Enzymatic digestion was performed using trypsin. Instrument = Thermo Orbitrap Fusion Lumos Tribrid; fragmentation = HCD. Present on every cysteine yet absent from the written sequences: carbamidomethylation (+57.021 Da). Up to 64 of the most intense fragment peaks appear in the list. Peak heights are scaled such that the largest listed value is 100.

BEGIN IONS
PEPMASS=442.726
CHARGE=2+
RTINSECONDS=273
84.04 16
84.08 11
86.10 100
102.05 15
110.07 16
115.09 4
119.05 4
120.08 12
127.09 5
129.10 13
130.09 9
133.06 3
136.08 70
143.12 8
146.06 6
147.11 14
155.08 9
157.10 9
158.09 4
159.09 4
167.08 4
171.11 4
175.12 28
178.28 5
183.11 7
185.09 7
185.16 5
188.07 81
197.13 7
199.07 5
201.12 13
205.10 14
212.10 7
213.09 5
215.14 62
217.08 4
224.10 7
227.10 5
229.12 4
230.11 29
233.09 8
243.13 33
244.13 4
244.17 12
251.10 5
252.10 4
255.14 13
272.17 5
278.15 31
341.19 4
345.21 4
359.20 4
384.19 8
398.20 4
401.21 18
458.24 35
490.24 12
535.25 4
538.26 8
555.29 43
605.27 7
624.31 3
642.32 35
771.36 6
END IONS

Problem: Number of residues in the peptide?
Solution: It has 8 residues.

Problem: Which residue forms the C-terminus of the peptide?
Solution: Arginine, i.e. R.

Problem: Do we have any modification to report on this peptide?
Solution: Nope.

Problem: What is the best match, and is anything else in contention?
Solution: LESPGPER
Estimated probability: 99%

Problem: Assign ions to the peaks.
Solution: imm E-H2O = 84.04, imm L/I = 86.10, imm E = 102.05, int. PG-CO = 127.09, int. PG = 155.08, int. SP-CO = 157.10, y(1)-NH3 = 158.09, int. SP-H2O = 167.08, y(1) = 175.12, int. SP = 185.09, int. ES-H2O = 199.07, a(2) = 215.14, int. ES = 217.08, int. PE = 227.10, b(2) = 243.13, y(5)²⁺ = 278.15, y(3)-NH3 = 384.19, y(3) = 401.21, y(4) = 458.24, y(5)-NH3 = 538.26, y(5) = 555.29, y(6)-H2O = 624.31, y(6) = 642.32, y(7) = 771.36

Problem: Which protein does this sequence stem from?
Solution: Neurosecretory protein VGF (VGF, O15240), residues 197 to 204.

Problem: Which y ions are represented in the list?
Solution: y1, y3, y4, y5, y6 and y7.